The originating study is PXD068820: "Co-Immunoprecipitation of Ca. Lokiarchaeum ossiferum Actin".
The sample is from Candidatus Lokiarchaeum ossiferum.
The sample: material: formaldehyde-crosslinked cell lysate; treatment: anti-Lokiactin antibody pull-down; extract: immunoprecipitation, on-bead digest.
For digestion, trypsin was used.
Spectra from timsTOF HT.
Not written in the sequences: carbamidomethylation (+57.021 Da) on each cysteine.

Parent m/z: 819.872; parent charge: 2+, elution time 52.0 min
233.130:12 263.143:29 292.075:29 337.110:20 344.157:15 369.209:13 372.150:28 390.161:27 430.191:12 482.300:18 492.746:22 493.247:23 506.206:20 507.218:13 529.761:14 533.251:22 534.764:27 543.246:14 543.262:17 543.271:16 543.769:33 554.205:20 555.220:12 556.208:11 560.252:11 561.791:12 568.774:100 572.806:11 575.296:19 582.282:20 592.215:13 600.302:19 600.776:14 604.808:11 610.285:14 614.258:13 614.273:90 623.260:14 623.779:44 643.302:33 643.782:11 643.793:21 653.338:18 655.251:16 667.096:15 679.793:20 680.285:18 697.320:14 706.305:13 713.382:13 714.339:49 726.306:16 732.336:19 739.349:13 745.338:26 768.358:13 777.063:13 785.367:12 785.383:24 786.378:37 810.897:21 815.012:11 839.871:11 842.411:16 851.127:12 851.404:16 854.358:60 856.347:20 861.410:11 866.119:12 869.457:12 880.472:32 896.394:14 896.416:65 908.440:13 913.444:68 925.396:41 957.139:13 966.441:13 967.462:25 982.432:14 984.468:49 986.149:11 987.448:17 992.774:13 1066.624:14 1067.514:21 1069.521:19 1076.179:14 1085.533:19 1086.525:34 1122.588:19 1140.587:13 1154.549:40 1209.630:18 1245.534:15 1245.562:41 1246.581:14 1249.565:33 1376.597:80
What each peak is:
y2 +LM 263.143
y4 +CM 554.205
y5 +T 655.251
y6 +A 726.306
y8 +GA 854.358
y9 +A 925.396
y12 +PLN 1249.565
b5 390.161
b7 +PL 600.302
b8 +N 714.339
b9 +A 785.383
b10 +G 842.411
b11 +A 913.444
b12 +A 984.468
b13 +T 1085.533
b14 +C 1245.562
b15 +M 1376.597
b5-H2O 372.150
b7-H2O 582.282
b8-NH3 697.320
b9-NH3 768.358
b11-NH3 896.416
b12-NH3 967.462
b13-H2O 1067.514
Sequence: AGSSSPLNAGAATCMLM
P(correct): 99%
Elemental formula: C65H111N19O24S3
Cleavages seen: 10 of 16
Source protein: 3-ketoacyl-CoA thiolase (NEF87_001314, A0ABY6HRC0)
Location: 286-302
Observed mass: 1637.729 Da
Termini: one end was not made by the enzyme
Order not fixed by the main ion series: A1-S5, P6-L7, L16-M17